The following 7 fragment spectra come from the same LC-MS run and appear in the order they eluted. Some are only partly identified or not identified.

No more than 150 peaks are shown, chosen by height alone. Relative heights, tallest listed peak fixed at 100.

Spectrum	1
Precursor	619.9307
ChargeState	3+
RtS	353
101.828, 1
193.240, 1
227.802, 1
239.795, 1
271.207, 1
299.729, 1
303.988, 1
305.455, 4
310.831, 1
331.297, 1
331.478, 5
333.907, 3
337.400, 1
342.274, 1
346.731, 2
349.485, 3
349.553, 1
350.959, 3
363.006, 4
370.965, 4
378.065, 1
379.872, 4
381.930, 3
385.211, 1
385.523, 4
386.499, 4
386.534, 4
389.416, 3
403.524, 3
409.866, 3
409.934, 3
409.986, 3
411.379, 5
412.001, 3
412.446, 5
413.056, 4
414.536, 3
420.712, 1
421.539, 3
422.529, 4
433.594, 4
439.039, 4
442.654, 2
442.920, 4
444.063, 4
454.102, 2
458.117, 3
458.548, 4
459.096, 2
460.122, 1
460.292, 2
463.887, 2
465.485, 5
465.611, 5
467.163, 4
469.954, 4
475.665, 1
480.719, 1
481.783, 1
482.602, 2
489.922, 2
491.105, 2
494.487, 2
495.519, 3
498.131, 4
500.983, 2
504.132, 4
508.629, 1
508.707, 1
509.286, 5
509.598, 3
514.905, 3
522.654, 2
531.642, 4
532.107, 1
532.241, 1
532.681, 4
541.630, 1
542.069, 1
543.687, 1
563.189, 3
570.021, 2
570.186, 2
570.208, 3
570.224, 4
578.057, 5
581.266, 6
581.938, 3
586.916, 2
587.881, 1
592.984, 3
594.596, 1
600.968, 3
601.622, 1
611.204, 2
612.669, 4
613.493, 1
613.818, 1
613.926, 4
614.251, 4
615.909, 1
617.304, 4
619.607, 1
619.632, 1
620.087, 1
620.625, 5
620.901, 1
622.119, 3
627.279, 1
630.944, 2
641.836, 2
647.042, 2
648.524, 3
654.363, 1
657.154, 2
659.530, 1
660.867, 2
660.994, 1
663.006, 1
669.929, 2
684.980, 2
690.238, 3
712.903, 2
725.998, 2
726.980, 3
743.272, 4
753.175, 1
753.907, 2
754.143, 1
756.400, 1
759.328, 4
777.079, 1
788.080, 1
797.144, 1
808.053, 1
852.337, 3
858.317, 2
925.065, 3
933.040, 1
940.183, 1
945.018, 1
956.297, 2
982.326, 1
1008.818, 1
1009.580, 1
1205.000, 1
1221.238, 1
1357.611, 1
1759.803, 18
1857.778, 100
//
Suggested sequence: none found

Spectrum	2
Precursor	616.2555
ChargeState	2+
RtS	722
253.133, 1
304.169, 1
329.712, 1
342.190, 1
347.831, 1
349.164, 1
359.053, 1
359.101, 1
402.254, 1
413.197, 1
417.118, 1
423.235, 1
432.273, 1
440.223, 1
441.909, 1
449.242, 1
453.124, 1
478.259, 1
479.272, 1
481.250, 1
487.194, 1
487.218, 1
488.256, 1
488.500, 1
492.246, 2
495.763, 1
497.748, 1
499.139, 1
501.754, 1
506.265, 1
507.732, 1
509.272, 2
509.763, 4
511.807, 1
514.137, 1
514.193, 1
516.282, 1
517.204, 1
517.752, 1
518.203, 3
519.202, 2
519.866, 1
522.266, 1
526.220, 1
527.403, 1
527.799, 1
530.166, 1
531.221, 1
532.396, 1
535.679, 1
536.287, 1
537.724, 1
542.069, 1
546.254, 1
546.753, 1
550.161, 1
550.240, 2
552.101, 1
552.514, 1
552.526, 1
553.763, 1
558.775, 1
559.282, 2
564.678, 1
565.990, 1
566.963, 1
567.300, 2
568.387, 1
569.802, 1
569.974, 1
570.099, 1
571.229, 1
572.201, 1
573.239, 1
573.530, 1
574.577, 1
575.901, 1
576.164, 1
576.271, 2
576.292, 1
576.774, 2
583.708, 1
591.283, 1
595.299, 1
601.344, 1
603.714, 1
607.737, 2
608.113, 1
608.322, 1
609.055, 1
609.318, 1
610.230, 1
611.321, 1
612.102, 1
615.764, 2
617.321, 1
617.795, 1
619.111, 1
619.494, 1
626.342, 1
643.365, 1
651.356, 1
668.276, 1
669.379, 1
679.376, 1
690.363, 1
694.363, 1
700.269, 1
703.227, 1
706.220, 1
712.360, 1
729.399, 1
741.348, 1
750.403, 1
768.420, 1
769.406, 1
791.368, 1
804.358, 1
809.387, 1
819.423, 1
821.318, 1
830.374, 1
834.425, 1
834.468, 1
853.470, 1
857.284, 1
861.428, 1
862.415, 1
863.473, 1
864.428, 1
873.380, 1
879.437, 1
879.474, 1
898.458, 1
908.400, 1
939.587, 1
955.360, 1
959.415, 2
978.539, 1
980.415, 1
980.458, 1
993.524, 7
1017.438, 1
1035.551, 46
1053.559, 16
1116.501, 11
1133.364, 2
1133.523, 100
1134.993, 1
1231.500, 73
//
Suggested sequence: none found

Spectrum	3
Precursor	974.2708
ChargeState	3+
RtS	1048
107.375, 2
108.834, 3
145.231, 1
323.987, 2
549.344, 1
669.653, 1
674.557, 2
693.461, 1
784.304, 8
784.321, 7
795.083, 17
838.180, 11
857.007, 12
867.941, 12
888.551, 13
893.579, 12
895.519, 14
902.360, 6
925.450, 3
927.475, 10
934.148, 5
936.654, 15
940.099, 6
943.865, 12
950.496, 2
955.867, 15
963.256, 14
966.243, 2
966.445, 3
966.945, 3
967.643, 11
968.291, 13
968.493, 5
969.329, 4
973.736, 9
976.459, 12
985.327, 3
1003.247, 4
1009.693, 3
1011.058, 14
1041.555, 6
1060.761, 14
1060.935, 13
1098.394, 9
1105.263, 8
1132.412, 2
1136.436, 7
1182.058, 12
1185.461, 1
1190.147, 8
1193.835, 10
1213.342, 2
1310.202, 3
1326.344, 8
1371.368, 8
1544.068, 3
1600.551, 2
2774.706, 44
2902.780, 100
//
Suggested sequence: no peptide assigned

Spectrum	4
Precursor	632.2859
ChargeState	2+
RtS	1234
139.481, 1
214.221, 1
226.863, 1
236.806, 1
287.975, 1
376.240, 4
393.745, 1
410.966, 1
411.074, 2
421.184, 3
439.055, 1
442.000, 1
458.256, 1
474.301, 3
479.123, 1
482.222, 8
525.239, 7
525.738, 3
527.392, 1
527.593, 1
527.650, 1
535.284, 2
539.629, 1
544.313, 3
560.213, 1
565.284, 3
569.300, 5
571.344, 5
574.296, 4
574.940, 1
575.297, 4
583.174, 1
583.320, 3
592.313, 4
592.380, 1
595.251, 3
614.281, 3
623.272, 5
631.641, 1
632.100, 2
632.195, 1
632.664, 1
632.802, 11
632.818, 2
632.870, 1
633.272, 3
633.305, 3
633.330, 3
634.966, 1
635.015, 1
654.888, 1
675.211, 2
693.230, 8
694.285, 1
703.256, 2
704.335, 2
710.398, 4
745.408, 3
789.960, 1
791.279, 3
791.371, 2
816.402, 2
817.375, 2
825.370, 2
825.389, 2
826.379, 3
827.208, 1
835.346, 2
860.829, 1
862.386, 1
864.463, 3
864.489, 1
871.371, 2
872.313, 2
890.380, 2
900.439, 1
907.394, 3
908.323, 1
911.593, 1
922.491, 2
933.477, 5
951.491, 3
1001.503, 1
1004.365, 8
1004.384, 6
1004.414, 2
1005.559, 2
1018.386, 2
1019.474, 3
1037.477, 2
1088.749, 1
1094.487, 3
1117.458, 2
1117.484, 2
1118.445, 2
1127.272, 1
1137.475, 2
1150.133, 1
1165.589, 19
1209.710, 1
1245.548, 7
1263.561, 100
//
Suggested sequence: DVS[Phospho]HSSPVDLK, likely; else DVSHSS[Phospho]PVDLK, long shot; else DVSHS[Phospho]SPVDLK, long shot
Peaks accounted for (top candidate): 474.301: y4, 571.344: y5, 745.408: y7, 525.239: y9²⁺, 693.230: b6, 1004.365: b9, 1117.458: b10, 864.463: y8-H2O, 951.491: y9-H3PO4, 421.184: b4-H3PO4, 595.251: b6-H3PO4, 675.211: b6-H2O, 791.371: b8-H3PO4, 1019.474: b10-H3PO4, 623.272: precursor-H2O²⁺, 1263.561: precursor, 525.738: y9²⁺ iso1

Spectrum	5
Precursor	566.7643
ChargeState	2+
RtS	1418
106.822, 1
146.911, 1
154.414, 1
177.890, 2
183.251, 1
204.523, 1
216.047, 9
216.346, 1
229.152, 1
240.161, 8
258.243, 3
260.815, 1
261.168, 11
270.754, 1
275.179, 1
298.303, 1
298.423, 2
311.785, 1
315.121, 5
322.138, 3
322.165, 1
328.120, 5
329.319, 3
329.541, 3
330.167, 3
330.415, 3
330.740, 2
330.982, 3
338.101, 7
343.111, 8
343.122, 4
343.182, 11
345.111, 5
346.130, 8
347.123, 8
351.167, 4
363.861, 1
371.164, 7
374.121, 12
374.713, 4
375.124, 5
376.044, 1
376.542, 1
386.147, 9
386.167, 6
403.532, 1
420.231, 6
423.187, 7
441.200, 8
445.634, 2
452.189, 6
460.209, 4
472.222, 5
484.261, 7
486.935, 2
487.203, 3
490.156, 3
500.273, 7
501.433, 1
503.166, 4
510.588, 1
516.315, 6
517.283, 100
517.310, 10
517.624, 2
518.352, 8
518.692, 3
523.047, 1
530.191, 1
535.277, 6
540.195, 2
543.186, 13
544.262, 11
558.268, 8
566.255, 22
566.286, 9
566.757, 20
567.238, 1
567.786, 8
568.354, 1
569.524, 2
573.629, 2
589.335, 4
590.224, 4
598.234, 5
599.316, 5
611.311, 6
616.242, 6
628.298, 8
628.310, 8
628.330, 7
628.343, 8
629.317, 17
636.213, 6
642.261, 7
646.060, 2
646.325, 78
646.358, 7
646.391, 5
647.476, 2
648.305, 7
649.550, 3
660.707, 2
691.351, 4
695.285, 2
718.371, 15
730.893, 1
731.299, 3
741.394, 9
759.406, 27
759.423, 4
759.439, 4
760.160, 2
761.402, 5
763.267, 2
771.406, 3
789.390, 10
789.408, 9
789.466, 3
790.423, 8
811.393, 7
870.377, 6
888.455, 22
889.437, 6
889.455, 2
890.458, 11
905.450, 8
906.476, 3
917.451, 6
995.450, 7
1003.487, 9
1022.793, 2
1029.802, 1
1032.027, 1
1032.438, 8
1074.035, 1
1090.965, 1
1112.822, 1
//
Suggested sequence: unidentified

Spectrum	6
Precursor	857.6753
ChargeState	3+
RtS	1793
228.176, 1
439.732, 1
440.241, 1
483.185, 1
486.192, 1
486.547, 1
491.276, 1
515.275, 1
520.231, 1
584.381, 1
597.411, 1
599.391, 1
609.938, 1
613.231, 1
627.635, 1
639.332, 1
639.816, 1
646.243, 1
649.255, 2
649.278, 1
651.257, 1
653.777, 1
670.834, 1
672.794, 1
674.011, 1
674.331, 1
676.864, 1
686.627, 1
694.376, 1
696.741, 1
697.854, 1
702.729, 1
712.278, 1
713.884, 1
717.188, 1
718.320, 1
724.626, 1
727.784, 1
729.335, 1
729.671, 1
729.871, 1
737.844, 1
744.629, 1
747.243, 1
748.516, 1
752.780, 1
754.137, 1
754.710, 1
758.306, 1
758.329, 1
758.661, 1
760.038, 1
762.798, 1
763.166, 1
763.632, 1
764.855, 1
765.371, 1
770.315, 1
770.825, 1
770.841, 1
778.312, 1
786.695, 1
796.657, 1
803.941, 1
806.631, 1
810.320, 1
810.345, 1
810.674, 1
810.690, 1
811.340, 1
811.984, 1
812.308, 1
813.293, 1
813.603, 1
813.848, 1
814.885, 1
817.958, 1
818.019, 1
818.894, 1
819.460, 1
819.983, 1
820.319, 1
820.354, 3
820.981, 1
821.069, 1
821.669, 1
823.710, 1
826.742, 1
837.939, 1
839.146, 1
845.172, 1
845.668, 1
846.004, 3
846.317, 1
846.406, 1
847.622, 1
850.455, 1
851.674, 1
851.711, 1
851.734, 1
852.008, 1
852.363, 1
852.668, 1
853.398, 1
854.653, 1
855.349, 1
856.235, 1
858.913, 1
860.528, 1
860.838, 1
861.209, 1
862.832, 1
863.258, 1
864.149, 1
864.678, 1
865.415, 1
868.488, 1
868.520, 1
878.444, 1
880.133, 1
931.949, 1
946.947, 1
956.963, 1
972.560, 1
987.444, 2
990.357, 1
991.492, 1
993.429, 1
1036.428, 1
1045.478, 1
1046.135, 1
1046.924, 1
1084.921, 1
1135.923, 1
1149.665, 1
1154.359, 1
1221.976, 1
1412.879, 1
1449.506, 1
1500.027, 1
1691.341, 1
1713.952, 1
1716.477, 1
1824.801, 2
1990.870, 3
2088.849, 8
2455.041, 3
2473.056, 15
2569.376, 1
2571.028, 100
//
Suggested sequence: no peptide assigned

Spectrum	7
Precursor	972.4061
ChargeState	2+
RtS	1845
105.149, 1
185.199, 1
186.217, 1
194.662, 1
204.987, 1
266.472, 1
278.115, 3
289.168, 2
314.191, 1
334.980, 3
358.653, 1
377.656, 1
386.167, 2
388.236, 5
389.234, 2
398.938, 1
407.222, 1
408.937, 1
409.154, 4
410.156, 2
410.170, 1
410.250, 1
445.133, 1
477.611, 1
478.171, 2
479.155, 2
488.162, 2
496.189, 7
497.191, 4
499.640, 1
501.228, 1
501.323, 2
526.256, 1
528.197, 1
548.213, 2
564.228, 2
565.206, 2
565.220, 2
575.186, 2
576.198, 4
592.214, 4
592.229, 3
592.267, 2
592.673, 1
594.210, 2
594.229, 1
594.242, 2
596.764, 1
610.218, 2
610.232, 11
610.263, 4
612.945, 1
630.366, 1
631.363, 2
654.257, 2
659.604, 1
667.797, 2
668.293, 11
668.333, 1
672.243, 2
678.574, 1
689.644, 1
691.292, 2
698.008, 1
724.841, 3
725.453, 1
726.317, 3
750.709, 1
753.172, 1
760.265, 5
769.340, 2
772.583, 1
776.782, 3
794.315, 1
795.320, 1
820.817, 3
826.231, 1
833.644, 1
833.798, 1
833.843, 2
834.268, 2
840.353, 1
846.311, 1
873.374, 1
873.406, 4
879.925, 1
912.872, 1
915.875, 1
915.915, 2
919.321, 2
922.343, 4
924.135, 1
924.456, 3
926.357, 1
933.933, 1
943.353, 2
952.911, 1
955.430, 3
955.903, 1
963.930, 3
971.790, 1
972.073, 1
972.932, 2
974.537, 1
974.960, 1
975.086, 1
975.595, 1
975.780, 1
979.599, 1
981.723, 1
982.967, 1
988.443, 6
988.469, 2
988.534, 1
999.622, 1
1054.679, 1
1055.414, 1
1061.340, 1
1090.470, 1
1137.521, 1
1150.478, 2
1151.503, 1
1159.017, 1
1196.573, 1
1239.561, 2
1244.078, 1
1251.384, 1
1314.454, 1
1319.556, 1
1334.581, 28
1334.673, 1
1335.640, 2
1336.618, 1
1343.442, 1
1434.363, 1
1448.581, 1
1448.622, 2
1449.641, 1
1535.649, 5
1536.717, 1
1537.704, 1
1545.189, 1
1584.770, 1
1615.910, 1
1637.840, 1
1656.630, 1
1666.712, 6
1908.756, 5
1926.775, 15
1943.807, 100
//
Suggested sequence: NYMSNPSY[Phospho]NYEIVNR, very likely; else NYMSNPSYNY[Phospho]EIVNR, long shot
Peaks accounted for (top candidate): 289.168: y2, 388.236: y3, 501.323: y4, 630.366: y5, 1150.478: y8, 1334.581: y10, 667.797: y10²⁺, 1448.622: y11, 1535.649: y12, 1666.712: y13, 833.843: y13²⁺, 278.115: b2, 409.154: b3, 496.189: b4, 610.232: b5, 794.315: b7, 1314.454: b10, 610.263: y9-H2O²⁺, 478.171: b4-H2O, 479.155: b4-NH3, 592.214: b5-H2O, 1943.807: precursor, 386.167: int SNPS, 834.268: int PSY[Phospho]NYE, 410.156: b3 iso1, 497.191: b4 iso1, 795.320: b7 iso1

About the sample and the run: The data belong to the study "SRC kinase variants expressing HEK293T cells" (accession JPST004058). The analysed material came from Homo sapiens. Sample details: strain: HEK293T; material: cell lysate; extract: TiO2 phosphopeptide enrichment. For digestion, trypsin was used.